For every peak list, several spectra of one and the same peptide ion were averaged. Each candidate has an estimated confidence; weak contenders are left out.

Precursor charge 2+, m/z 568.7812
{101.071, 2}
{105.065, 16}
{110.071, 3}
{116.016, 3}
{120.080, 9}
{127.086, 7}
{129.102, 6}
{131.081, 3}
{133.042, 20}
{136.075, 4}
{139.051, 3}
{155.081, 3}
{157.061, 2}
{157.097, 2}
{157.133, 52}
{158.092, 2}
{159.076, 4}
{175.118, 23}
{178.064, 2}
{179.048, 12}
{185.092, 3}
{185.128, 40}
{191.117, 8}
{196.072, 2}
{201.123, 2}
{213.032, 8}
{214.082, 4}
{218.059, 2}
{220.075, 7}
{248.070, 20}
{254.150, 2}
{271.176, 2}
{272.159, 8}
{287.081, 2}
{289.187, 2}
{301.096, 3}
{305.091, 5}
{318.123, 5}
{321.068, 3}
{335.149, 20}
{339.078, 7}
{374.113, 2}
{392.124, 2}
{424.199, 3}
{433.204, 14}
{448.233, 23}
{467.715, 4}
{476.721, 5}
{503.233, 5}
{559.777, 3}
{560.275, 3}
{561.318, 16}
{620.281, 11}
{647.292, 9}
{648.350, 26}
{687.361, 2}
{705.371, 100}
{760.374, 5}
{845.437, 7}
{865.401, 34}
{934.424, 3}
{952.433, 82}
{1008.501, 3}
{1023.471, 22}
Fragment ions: y1 = 175.118, y2 = 335.149, y3 = 448.233, y4 = 561.318, y5 = 648.350, y6 = 705.371, y7 = 865.401, y7++ = 433.204, y8 = 952.433, y8++ = 476.721, y9 = 1023.471, b2 = 185.128, b3 = 272.159, y1-NH3 = 158.092, y2-NH3 = 318.123, y6-H2O = 687.361, y7-H2O++ = 424.199, y8-H2O = 934.424, y8-H2O++ = 467.715, y9-H2O++ = 503.233, b3-H2O = 254.150, a2 = 157.133, precursor-H2O++ = 559.777, internal AS-CO = 131.081, internal AS = 159.076, internal SL = 201.123, internal C[+57.0215]G = 218.059, internal SC[+57.0215]-CO = 220.075, internal SC[+57.0215] = 248.070, internal SC[+57.0215]G-H2O = 287.081, internal SC[+57.0215]G = 305.091, internal SC[+57.0215]GS = 392.124, Imm-C(cam) = 133.042, precursor-H2O++ M+1 = 560.275
Suggested sequence: LASC[+57.0215]GSLLC[+57.0215]R - 99%
Chemical formula: C45H81N15O15S2
Theoretical neutral mass: 1135.5478 Da
Intensity explained: 79%

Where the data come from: Sampled organism(s): Homo sapiens. MS/MS fragmentation: HCD.